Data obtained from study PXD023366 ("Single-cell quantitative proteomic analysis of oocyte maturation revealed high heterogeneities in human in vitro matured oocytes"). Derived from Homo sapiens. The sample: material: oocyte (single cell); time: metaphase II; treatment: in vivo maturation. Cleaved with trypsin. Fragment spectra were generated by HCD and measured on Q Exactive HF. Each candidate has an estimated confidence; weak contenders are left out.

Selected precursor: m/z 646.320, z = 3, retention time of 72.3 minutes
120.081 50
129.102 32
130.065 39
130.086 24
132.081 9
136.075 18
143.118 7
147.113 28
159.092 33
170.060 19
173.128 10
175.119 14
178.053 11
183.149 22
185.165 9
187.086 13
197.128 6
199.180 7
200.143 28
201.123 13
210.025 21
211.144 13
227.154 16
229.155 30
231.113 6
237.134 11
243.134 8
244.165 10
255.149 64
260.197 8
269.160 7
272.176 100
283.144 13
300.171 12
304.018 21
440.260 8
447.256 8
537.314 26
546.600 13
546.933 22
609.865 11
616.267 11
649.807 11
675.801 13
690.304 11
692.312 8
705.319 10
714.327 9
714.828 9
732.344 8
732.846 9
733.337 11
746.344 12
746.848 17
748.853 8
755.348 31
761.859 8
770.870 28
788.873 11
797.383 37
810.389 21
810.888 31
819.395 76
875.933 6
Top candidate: WLPLEANPEVTNQFLK with a calcium ion in place of two protons (+37.947 Da); the site is not settled - uncertain, 40%
Precursor neutral mass: 1935.938 Da
Marked peaks:
m/z 120.08: imm(F)
m/z 129.10: y(1)-H2O
m/z 130.09: y(1)-NH3
m/z 147.11: y(1)
m/z 159.09: imm(W)
m/z 260.20: y(2)
m/z 272.18: a(2)
m/z 300.17: b(2)
m/z 546.60: y(14)+++
m/z 546.93: y(14)+++ isotope
m/z 649.81: y(11)++
m/z 705.32: y(12)-H2O++
m/z 714.33: y(12)++
m/z 714.83: y(12)++ isotope
m/z 761.86: y(13)-H2O++
m/z 770.87: y(13)++
m/z 810.39: y(14)-H2O++
m/z 810.89: y(14)-NH3++
m/z 819.40: y(14)++
m/z 875.93: y(15)++